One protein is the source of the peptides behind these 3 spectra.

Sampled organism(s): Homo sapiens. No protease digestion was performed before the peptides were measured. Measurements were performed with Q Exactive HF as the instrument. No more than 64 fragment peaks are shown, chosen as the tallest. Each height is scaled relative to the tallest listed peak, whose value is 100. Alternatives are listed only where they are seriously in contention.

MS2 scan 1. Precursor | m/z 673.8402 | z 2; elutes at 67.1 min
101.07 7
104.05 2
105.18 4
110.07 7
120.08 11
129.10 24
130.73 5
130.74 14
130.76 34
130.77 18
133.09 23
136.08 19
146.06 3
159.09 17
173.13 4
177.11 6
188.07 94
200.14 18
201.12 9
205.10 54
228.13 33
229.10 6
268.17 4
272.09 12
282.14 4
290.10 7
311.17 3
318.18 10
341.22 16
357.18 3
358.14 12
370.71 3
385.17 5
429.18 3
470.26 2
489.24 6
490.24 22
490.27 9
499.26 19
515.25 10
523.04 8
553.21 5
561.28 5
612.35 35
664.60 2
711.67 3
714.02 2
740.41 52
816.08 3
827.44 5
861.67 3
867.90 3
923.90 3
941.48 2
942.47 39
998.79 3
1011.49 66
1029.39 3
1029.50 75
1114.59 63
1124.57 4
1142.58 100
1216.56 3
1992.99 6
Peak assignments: {"imm. Q": 101.07, "imm. W": 159.09, "SL-28 internal": 173.13, "SL internal": 201.12, "y1": 205.10, "SDS-18 internal": 272.09, "SDS internal": 290.10, "y2": 318.18, "VIQ internal": 341.22, "b6^2+": 370.71, "EVIQ internal": 470.26, "b4": 499.26, "b9^2+": 515.25, "b5": 612.35, "b6": 740.41, "b7": 827.44, "b8": 942.47, "b9-18": 1011.49, "b9": 1029.50, "a10": 1114.59, "b10-18": 1124.57, "b10": 1142.58}
Hits:
  NREVIQSDSLW [secure]

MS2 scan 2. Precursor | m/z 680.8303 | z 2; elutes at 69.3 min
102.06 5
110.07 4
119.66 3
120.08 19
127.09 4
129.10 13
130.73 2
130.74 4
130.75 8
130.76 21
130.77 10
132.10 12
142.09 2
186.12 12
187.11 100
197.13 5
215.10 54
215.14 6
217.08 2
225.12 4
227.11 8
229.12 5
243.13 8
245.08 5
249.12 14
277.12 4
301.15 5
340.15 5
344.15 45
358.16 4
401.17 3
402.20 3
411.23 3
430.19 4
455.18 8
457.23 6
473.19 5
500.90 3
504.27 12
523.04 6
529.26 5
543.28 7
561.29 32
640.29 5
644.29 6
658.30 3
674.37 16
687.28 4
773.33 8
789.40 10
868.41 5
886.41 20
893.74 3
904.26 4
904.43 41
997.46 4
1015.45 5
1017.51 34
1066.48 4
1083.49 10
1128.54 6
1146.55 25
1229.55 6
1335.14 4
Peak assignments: {"imm. E": 102.06, "y1": 132.10, "GK internal": 186.12, "a2": 187.11, "b2": 215.10, "DE-28 internal": 217.08, "VE internal": 229.12, "y2-18": 243.13, "DE internal": 245.08, "GKD internal": 301.15, "b3": 344.15, "y3-18": 358.16, "DDLG internal": 401.17, "GKDE internal": 430.19, "b4": 457.23, "ELDD internal": 473.19, "y4": 504.27, "y5-18": 543.28, "y5": 561.29, "y6": 674.37, "b6": 687.28, "y7": 789.40, "y8-18": 886.41, "y8": 904.43, "y9": 1017.51, "b10-17": 1083.49, "y10-18": 1128.54, "y10": 1146.55, "b11": 1229.55}
Hits:
  DVELDDLGKDEL [secure]

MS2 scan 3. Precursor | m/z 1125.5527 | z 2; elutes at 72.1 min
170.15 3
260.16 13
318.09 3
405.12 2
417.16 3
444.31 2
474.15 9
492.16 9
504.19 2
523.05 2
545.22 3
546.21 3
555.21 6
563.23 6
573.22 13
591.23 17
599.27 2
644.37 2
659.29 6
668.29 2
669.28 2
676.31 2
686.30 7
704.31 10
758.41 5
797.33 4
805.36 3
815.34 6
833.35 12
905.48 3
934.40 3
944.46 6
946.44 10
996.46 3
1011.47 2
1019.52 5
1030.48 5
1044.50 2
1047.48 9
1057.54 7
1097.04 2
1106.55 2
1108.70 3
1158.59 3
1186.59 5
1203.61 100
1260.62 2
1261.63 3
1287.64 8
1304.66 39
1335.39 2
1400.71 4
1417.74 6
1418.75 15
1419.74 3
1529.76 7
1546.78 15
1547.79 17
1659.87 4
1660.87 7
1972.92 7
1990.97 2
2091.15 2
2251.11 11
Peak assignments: {"y2": 260.16, "SDD internal": 318.09, "SSDD internal": 405.12, "SDDV internal": 417.16, "b5-18": 474.15, "b5": 492.16, "a6": 563.23, "b6-18": 573.22, "b6": 591.23, "y5": 644.37, "a7": 676.31, "b7-18": 686.30, "b7": 704.31, "y6": 758.41, "a8": 805.36, "b8-18": 815.34, "b8": 833.35, "y7": 905.48, "b9": 946.44, "y8": 1019.52, "b10": 1047.48, "y9": 1106.55, "y10-17": 1186.59, "y10": 1203.61, "y11-17": 1287.64, "y11": 1304.66, "y12-17": 1400.71, "y12": 1417.74, "y13-17": 1529.76, "y13": 1546.78, "y13 iso1": 1547.79, "y14": 1659.87, "y14 iso1": 1660.87, "b18-18": 1972.92}
Hits:
  SSSDDVIELTPSNFNREVIQ [secure]

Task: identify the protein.
Protein disulfide-isomerase A6 (PDIA6, Q15084).

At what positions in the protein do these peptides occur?
SSSDDVIELTPSNFNREVIQ (22-41), NREVIQSDSLW (36-46), DVELDDLGKDEL (429-440).

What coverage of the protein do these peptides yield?
Coverage 8% (37/440 residues).